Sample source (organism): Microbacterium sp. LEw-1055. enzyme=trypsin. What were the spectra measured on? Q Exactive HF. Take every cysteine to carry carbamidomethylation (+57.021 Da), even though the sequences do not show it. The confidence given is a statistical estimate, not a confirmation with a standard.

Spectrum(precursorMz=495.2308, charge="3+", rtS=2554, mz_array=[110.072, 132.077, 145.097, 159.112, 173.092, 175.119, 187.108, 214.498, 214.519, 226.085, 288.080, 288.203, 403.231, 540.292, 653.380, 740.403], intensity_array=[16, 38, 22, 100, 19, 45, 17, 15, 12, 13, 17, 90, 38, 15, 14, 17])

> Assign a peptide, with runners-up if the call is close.
NQDGDDVSLHDLR
ID confidence: 99%

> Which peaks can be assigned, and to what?
110.072 = H immonium, 159.112 = int. VS-CO, 175.119 = y1, 187.108 = int. VS, 226.085 = b2-NH3, 288.080 = int. DGD, 288.203 = y2, 403.231 = y3, 540.292 = y4, 653.380 = y5, 740.403 = y6

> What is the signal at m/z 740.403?
The peak at m/z 740.403 is assigned to y6, which represents the last 6 residues (SLHDLR), charge 1+.

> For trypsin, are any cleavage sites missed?
There are none.

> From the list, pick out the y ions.
y1, y2, y3, y4, y5 and y6.